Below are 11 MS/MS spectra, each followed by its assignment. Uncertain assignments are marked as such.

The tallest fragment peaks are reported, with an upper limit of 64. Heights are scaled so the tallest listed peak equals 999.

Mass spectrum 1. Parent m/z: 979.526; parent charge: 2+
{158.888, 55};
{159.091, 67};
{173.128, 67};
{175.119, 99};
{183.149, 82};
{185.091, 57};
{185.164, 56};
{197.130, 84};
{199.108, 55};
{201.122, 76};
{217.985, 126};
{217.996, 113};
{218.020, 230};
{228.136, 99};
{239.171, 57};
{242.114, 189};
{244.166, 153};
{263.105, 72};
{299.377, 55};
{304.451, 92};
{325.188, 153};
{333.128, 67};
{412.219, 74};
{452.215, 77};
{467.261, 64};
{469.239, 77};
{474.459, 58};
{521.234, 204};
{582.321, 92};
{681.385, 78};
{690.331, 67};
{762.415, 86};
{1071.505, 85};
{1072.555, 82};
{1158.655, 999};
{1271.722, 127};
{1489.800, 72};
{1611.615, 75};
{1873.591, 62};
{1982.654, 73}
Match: SGPLNSMIPVSLGQVSFPK
Certainty: good
Organism: Homo sapiens; Residues whose order the peaks leave open: S1-P3, L4-N5, S6-M7, P9-L12, G13-F17, P18-K19
Explained peaks:
* 242.114 = b3
* 244.166 = y2
* 325.188 = internal-PLN
* 412.219 = internal-PLNS
* 452.215 = b5-17
* 469.239 = b5
* 582.321 = internal-PVSLGQ
* 762.415 = y7
* 1158.655 = y11
* 1271.722 = y12
* 1489.800 = y14

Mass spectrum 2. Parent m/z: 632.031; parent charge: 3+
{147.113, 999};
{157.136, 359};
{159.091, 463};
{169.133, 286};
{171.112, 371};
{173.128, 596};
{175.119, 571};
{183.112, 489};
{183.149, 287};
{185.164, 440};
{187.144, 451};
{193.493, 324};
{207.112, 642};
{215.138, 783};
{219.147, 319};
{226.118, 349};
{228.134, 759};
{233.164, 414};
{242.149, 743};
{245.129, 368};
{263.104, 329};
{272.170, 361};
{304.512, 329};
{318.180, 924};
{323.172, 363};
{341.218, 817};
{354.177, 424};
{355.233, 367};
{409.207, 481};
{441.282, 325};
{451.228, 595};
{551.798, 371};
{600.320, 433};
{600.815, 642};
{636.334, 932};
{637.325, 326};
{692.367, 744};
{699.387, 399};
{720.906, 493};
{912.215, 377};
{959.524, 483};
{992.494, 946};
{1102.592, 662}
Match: QVILQLPPQQLGAVFDK
Certainty: firm
Organism: Homo sapiens; Residues whose order the peaks leave open: Q1-V2, L4-L6, P8-L11, G12-V14, F15-D16
Explained peaks:
* 147.113 = y1
* 228.134 = b2
* 242.149 = internal-LGA
* 318.180 = internal-AVF
* 323.172 = internal-PPQ
* 341.218 = b3
* 354.177 = internal-PQQ
* 355.233 = internal-ILQ
* 409.207 = y3
* 451.228 = internal-PPQQ
* 551.798 = y10^2
* 600.320 = y11^2
* 636.334 = y6
* 1102.592 = y10

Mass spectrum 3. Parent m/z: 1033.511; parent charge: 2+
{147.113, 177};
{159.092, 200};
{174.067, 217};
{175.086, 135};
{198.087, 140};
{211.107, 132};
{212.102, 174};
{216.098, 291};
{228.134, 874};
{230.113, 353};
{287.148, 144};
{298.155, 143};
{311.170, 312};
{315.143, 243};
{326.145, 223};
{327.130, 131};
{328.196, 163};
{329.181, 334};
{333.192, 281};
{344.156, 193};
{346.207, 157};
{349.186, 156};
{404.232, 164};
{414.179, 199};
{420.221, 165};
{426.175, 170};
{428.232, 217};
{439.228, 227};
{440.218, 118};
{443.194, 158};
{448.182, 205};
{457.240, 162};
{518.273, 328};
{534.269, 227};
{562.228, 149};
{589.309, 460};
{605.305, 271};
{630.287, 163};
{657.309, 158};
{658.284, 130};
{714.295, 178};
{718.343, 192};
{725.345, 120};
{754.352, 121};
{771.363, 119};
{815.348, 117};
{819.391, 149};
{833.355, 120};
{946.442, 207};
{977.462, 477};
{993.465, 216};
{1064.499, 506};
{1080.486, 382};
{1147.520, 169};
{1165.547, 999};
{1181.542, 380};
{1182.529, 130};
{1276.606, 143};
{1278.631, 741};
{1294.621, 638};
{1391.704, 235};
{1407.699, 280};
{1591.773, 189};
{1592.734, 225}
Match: ISQMTNLQELHLCHCPAK
Certainty: tentative
Explained peaks:
* 147.113 = y1
* 311.170 = b3-18
* 329.181 = b3
* 443.194 = b4-17
* 657.309 = b6-18
* 658.284 = y6
* 754.352 = y7-17
* 771.363 = y7
* 1278.631 = y11
* 1391.704 = y12

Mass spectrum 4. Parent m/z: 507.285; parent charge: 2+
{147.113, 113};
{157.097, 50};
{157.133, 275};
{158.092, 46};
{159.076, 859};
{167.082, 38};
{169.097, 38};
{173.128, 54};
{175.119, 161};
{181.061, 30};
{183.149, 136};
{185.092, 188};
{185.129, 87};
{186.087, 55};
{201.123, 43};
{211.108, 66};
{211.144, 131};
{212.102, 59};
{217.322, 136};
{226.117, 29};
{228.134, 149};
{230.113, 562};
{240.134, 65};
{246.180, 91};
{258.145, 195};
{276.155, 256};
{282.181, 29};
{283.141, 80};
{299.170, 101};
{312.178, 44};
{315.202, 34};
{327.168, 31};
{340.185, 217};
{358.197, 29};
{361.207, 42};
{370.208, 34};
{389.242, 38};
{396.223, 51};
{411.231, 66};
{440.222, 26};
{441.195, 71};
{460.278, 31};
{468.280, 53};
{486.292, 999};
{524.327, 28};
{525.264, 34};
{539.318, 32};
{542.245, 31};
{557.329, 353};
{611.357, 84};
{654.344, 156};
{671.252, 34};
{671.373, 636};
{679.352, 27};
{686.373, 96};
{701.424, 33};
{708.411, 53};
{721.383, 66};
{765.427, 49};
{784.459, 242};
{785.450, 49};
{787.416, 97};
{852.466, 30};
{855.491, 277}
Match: SAALNAPIEK
Certainty: firm
Organism: Homo sapiens; Residues whose order the peaks leave open: S1-A2
Explained peaks:
* 147.113 = y1
* 157.133 = internal-AL-28
* 158.092 = internal-NA-28
* 159.076 = b2
* 169.097 = internal-AP
* 183.149 = internal-PI-28
* 185.129 = internal-AL
* 186.087 = internal-NA
* 211.144 = internal-PI
* 212.102 = b3-18
* 228.134 = internal-LN
* 230.113 = b3
* 258.145 = y2-18
* 276.155 = y2
* 282.181 = internal-API
* 283.141 = internal-NAP
* 299.170 = internal-ALN
* 340.185 = internal-PIE
* 370.208 = internal-AALN
* 389.242 = y3
* 396.223 = internal-LNAP
* 468.280 = y4-18
* 486.292 = y4
* 539.318 = y5-18
* 557.329 = y5
* 654.344 = y6-17
* 671.373 = y6
* 721.383 = b8-17
* 784.459 = y7
* 855.491 = y8

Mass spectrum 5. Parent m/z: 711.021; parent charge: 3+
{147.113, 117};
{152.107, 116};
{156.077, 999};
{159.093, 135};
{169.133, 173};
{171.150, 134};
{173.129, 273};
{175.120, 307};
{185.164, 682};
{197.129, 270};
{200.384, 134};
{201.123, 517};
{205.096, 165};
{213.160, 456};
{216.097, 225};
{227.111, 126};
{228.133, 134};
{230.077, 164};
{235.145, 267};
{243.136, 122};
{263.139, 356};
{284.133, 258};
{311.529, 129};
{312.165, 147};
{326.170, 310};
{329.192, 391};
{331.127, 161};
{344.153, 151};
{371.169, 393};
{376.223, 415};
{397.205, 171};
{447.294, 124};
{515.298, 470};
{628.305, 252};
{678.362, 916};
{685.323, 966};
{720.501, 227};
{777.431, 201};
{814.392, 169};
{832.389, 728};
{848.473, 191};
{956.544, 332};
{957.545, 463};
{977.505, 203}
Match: LVYVFSQDFTVFGGSLSGAH
Certainty: good
Organism: Homo sapiens; Residues whose order the peaks leave open: L1-V2, V4-V11, G14-L16
Explained peaks:
* 156.077 = y1
* 185.164 = a2
* 213.160 = b2
* 216.097 = internal-SGA
* 227.111 = y2
* 284.133 = y3
* 331.127 = internal-SQD
* 371.169 = y4
* 376.223 = b3
* 628.305 = y7
* 685.323 = y8
* 814.392 = y9-18
* 832.389 = y9

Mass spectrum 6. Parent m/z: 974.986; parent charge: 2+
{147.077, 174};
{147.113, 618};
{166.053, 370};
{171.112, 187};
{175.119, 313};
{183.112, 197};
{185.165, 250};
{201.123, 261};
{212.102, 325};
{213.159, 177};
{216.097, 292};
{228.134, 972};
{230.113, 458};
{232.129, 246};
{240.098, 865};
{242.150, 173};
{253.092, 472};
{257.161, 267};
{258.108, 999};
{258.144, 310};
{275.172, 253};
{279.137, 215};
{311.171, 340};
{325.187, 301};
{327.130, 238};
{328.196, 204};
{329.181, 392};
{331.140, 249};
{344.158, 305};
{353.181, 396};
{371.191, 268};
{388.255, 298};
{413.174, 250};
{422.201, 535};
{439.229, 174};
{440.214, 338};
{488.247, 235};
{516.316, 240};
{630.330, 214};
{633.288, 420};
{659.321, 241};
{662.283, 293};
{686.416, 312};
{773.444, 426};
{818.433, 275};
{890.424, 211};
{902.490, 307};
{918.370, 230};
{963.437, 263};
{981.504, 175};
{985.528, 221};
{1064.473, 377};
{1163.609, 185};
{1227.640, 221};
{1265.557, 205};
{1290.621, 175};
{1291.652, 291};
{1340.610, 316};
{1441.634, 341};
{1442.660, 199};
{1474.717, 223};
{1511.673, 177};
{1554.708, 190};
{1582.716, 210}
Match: EQLSAQELM[Oxidation]ESGLQIQK at M+1
Certainty: firm
Organism: Homo sapiens; Residues whose order the peaks leave open: E1-Q2, S4-Q6, E7-M9, G12-L13
Explained peaks:
* 147.113 = y1
* 230.113 = a2
* 240.098 = b2-18
* 257.161 = y2-18
* 258.108 = b2
* 258.144 = y2-17
* 275.172 = y2
* 311.171 = internal-QLS-18
* 329.181 = internal-QLS
* 353.181 = b3-18
* 371.191 = b3
* 388.255 = y3
* 440.214 = b4-18
* 516.316 = y4
* 686.416 = y6
* 773.444 = y7
* 902.490 = y8
* 985.528 = y9-64
* 1291.652 = y11

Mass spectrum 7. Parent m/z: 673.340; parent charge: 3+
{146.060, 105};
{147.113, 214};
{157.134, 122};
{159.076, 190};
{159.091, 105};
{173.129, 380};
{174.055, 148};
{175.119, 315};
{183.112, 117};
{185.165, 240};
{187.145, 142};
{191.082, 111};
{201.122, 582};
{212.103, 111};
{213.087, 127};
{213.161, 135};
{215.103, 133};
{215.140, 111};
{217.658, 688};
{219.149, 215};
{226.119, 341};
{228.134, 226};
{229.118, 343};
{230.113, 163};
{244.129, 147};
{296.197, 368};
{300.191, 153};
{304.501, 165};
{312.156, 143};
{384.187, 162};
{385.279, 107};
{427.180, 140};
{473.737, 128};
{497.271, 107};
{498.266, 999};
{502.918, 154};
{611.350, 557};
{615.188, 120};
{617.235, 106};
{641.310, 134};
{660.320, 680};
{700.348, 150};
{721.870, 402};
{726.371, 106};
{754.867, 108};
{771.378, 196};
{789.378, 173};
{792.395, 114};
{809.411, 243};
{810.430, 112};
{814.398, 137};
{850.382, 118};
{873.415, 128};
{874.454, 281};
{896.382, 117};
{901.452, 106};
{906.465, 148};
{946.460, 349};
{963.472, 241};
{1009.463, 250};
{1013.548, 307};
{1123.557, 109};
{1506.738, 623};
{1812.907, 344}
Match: VELSEQQLQLW[Trp->Kynurenin]PSDVDK
Certainty: tentative
Explained peaks:
* 147.113 = y1
* 159.091 = Imm-W
* 201.122 = a2
* 229.118 = b2
* 244.129 = y2-18
* 473.737 = y8-17^2
* 498.266 = internal-QQLQ
* 660.320 = y6
* 721.870 = y12-18^2
* 814.398 = b7
* 850.382 = y7
* 946.460 = y8-17
* 963.472 = y8

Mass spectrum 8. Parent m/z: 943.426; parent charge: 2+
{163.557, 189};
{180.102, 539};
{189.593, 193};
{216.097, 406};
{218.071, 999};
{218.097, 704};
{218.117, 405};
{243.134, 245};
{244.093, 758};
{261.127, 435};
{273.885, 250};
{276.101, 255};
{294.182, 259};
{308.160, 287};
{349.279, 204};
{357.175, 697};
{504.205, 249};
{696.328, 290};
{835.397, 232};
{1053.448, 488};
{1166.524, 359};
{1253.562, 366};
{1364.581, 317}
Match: NELM[Oxidation]QSLNQDSNSNFK at M+1
Certainty: firm
Organism: Homo sapiens; Residues whose order the peaks leave open: N1-E2, N8-D10, S11-N14, F15-K16
Explained peaks:
* 216.097 = a2
* 243.134 = internal-EL
* 244.093 = b2
* 261.127 = internal-LM[Oxidation]
* 276.101 = internal-M[Oxidation]Q
* 294.182 = y2
* 357.175 = b3
* 504.205 = b4
* 696.328 = y6
* 1053.448 = y9
* 1166.524 = y10
* 1253.562 = y11
* 1364.581 = y12-17

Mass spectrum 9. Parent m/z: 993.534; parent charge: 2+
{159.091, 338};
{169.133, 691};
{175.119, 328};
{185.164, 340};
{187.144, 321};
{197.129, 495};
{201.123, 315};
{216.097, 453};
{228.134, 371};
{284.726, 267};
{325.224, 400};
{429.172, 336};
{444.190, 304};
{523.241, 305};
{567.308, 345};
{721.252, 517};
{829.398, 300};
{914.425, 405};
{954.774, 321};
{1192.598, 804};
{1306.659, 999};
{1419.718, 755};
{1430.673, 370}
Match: PVGVDVINGALESVLSSSSR
Certainty: good
Organism: Homo sapiens; Residues whose order the peaks leave open: P1-V2, G3-V6, G9-L15
Explained peaks:
* 169.133 = a2
* 175.119 = y1
* 197.129 = b2
* 201.123 = internal-LS
* 228.134 = internal-IN
* 523.241 = y5
* 567.308 = b6
* 1192.598 = y12
* 1306.659 = y13
* 1419.718 = y14

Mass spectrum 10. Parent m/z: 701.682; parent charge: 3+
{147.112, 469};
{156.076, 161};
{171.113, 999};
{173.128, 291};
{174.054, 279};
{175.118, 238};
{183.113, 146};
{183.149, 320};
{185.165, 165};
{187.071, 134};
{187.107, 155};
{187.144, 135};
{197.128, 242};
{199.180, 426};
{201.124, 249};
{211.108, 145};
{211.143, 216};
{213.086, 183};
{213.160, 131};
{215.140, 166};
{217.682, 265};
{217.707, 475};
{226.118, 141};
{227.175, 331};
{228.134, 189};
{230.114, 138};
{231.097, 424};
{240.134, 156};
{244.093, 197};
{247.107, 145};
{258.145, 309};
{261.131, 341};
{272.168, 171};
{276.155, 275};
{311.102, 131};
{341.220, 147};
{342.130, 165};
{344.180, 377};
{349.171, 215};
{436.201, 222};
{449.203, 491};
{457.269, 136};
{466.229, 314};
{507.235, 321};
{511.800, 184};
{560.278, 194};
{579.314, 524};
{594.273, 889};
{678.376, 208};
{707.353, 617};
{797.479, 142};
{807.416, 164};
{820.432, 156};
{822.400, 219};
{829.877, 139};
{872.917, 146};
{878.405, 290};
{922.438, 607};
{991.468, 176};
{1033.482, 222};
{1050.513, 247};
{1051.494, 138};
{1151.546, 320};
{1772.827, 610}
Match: AVIGSTYM[Oxidation]LTQDEVLW[Trp->Kynurenin]EK
Certainty: good
Organism: Homo sapiens; Residues whose order the peaks leave open: A1-V2, I3-G4, S5-L9
Explained peaks:
* 147.112 = y1
* 171.113 = b2
* 258.145 = y2-18
* 276.155 = y2
* 341.220 = b4
* 449.203 = y3-17
* 466.229 = y3
* 579.314 = y4
* 678.376 = y5
* 807.416 = y6
* 829.877 = y13-17^2
* 872.917 = y14-18^2
* 922.438 = y7
* 1033.482 = y8-17
* 1050.513 = y8
* 1151.546 = y9

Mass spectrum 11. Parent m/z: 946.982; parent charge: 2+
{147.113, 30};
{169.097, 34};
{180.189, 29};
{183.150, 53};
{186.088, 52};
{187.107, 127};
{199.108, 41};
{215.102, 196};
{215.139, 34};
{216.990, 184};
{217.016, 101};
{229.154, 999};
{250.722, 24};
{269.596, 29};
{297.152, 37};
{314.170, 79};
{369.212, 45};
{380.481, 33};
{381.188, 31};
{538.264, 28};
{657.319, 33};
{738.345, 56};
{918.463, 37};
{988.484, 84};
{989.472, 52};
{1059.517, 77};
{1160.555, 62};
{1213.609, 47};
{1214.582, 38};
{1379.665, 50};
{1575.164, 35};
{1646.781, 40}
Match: DVVFNYLHATAFQGTPL
Certainty: good
Organism: Homo sapiens; Residues whose order the peaks leave open: D1-V2, F4-Y6, L7-H8, A11-T15, P16-L17
Explained peaks:
* 186.088 = internal-QG
* 187.107 = a2
* 199.108 = internal-TP
* 215.102 = b2
* 229.154 = y2
* 314.170 = b3
* 369.212 = y4-18
* 381.188 = internal-HATA
* 538.264 = internal-FNYL
* 738.345 = b6
* 988.484 = b8
* 1059.517 = b9
* 1160.555 = b10
* 1213.609 = b11-18
* 1214.582 = b11-17
* 1646.781 = b15-18

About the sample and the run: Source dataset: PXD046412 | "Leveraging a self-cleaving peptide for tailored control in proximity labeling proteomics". The specimen is from Homo sapiens. The study tests a T2A self-cleaving peptide and a non-cleavable mutant as matched controls for TurboID proximity labeling, so that the protein of interest is present in both experimental and control setups. It is applied to find interactors of the glucocorticoid receptor and the SARS-CoV-2 nucleocapsid and NSP7 proteins in doxycycline-inducible human cells. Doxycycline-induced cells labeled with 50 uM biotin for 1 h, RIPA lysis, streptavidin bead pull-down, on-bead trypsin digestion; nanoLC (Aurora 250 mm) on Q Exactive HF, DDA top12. Enzymatic digestion was performed using trypsin. Tandem mass spectra were obtained on Q Exactive HF. Charge deconvolution was applied to those fragments whose charge was readable.